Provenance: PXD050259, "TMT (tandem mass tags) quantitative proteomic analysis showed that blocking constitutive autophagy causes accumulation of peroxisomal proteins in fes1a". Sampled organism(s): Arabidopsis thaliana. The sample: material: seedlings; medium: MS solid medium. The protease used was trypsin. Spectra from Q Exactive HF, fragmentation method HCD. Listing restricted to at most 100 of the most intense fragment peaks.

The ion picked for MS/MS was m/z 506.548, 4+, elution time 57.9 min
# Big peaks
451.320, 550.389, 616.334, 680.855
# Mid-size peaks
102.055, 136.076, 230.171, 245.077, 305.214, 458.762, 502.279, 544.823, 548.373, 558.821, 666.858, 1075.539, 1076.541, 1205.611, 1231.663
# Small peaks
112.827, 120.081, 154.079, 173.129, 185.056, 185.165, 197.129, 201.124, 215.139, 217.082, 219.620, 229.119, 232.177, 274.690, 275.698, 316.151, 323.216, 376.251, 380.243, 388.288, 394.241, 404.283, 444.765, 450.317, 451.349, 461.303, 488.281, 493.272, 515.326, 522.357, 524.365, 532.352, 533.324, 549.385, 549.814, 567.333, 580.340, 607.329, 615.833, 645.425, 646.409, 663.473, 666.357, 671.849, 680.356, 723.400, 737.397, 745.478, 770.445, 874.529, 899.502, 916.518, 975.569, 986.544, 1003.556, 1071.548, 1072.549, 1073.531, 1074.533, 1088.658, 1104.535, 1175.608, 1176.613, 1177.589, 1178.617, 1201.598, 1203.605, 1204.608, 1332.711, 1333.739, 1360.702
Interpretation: [+304.2071]-ARPSAESLDELVK[+304.2071]
Chance of being right: 0.99
Elemental formula: C76[13C]14H153N19[15N]4O28; Calculated mass: 2022.1607 Da; Intensity explained: 69%; Cleavages seen: 10 of 12; Neutral mass: 2022.163 Da; Order not shown by the fragments: P3-A5
What each peak is: 102.055 immonium E; 173.129 int(SL-CO); 201.124 int(SL); 217.082 int(ES); 229.119 int(LD); 245.077 int(DE); 275.698 y(2)++; 305.214 tag ion; 316.151 int(SLD); 376.251 b(1); 394.241 b(5)++; 451.320 y(1); 458.762 b(6)++; 493.272 b(7)-H2O++; 502.279 b(7)++; 515.326 b(2)-NH3; 532.352 b(2); 549.814 b(8)-H2O++; 550.389 y(2); 558.821 b(8)++; 607.329 b(9)-H2O++; 616.334 b(9)++; 663.473 y(3); 671.849 b(10)-H2O++; 680.855 b(10)++; 737.397 b(11)++; 770.445 b(5)-NH3; 916.518 b(6); 1003.556 b(7); 1231.663 b(9); 1332.711 a(10); 1360.702 b(10)